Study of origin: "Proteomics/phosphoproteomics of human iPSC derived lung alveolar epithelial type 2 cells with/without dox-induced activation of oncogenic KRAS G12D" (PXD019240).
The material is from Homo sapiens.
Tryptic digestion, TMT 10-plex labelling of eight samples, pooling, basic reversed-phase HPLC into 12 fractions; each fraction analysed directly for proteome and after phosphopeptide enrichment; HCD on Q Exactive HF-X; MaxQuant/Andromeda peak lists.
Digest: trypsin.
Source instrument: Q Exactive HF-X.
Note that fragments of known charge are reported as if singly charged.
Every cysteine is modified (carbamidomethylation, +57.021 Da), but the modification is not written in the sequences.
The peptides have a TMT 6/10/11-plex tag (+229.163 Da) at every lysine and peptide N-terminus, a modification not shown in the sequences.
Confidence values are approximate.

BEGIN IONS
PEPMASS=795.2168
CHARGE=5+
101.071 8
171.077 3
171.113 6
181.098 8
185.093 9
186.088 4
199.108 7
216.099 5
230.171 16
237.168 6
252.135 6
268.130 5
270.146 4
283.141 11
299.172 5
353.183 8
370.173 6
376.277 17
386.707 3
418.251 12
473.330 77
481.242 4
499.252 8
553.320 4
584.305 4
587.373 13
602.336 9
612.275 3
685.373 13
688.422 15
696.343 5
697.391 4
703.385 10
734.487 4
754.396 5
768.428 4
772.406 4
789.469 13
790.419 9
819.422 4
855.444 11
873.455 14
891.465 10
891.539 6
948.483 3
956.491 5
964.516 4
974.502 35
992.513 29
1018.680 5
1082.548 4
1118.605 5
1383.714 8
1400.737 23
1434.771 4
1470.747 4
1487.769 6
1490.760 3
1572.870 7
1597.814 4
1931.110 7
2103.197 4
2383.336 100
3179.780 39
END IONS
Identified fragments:
mz,ion
101.07,imm(Q)
171.11,internal LG
181.10,internal TP-H2O
185.09,internal PS
186.09,internal GQ
199.11,internal TP
216.10,internal QS
230.17,tag ion
237.17,y2++
252.14,internal PTA-H2O
270.15,internal PTA
283.14,internal PGQ
299.17,internal LGQ
370.17,internal QSPG
376.28,y1
418.25,b2
473.33,y2
499.25,internal PTATQ
584.31,internal PTSLGQ
587.37,y3
602.34,b4
612.28,internal PGQSNQ
685.37,b5-H2O
688.42,y4
703.39,b5
772.41,b6-H2O
789.47,y5
790.42,b6
873.46,b7-H2O
891.47,b7
964.52,a8
974.50,b8-H2O
992.51,b8
1118.61,y8
1383.71,y11-NH3
1400.74,y11
1470.75,y12-NH3
1487.77,y12
1490.76,b13
1597.81,y13-H2O
Sequence: STPSTSTTPTATQPTSLGQLAVQSPGQSNQTTNPK (90%)
Mods: only the fixed ones
Elemental formula: C161[13C]8H281N45[15N]2O62
Monoisotopic mass: 3971.0489 Da
Cleavages seen: 15 of 34
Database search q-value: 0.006
Precursor neutral mass: 3971.048 Da